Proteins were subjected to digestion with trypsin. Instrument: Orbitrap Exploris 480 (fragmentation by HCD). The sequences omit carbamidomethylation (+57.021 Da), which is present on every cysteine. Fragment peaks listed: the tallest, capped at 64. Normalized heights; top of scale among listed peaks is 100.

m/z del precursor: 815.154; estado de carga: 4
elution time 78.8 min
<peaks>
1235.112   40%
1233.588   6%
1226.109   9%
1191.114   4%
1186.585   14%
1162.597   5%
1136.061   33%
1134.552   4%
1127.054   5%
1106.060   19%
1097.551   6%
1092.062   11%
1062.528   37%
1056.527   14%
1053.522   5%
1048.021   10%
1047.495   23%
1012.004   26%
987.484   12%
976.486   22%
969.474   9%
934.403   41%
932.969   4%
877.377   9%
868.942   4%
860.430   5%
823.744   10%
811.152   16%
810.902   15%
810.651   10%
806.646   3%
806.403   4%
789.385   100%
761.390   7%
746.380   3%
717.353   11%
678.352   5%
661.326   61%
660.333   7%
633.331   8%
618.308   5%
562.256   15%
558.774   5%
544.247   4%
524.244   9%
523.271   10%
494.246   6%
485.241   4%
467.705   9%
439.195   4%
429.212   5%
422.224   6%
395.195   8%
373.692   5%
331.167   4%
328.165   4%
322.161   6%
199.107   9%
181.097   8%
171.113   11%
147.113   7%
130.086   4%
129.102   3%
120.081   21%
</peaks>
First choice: [+43.0058]-SSRTSVQPTFTASQYRALSVLGCGHTSSTK
Conf.: 80%
Other candidates: something unlisted (confidence 20%)
Observed mass: 3256.587 Da
Fragment ions:
imm. F 120.081
y1-H2O 129.102
y1-NH3 130.086
y1 147.113
internal-LG 171.113
internal-PT-H2O 181.097
internal-PT 199.107
b6-H2O++ 322.161
b6++ 331.167
b7++ 395.195
y4 422.224
y8++ 439.195
y9++ 467.705
b9-H2O++ 485.241
b9++ 494.246
y5 523.271
y10++ 524.244
b5-H2O 544.247
b10-H2O++ 558.774
b5 562.256
b11++ 618.308
a6 633.331
y6 660.333
b6 661.326
y7 717.353
a7 761.390
b7 789.385
precursor-H2O++++ 810.651
precursor-NH3++++ 810.902
precursor-NH3++++ M+1 811.152
y23+++ 823.744
y16-NH3++ 860.430
y16++ 868.942
y8 877.377
y17++ 932.969
y9 934.403
b9-H2O 969.474
y18++ 976.486
b9 987.484
y19++ 1012.004
y10 1047.495
b19-NH3++ 1048.021
y20-H2O++ 1053.522
b19++ 1056.527
y20++ 1062.528
b20-NH3++ 1097.551
b20++ 1106.060
y21-H2O++ 1127.054
b10 1134.552
y21++ 1136.061
b21++ 1162.597
y22++ 1186.585
b22++ 1191.114
y23-H2O++ 1226.109
y12 1233.588
y23++ 1235.112